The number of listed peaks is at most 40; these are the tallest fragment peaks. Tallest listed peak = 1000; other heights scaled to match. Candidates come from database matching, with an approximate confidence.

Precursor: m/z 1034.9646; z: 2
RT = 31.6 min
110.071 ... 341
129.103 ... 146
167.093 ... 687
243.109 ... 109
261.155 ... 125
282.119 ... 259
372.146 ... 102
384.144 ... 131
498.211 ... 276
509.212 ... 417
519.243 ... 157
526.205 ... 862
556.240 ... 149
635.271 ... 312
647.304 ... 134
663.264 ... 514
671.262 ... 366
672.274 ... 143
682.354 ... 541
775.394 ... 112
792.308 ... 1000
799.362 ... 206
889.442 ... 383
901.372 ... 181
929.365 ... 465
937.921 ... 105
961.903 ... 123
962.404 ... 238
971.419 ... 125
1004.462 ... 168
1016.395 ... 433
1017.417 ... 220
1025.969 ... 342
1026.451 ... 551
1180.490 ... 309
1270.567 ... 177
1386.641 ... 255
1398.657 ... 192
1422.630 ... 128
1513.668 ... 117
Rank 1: H(cam)SHHDKHEDNKQEENK
ID confidence: 75%
Alternative assignments: (cam)-HSHHDKHEDNKQEENK (10%); something unlisted (15%)
Protein: Filaggrin (FLG, P20930); Protein positions: 104-119; Measured neutral mass: 2067.915 Da
Labelled peaks for the first candidate:
m/z 110.071: imm H
m/z 129.103: y_1-18
m/z 167.093: a_1
m/z 261.155: y_2
m/z 282.119: b_2
m/z 519.243: y_4
m/z 556.240: b_4
m/z 647.304: y_5
m/z 671.262: b_5
m/z 775.394: y_6
m/z 799.362: b_6
m/z 889.442: y_7
m/z 937.921: y_15(2+)
m/z 961.903: b_15(2+)
m/z 962.404: b_15(2+) M+1
m/z 1004.462: y_8
m/z 1025.969: p-18(2+)
m/z 1026.451: p-17(2+)
m/z 1180.490: b_9
m/z 1270.567: y_10
m/z 1398.657: y_11
m/z 1422.630: b_11
m/z 1513.668: y_12

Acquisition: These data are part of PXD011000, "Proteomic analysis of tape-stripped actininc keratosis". Organism: Homo sapiens. The sample: material: skin stratum corneum (tape strip); clinical group: actinic keratosis lesion. The proteins had been digested by trypsin. The instrument was Q Exactive, and the fragmentation method was HCD.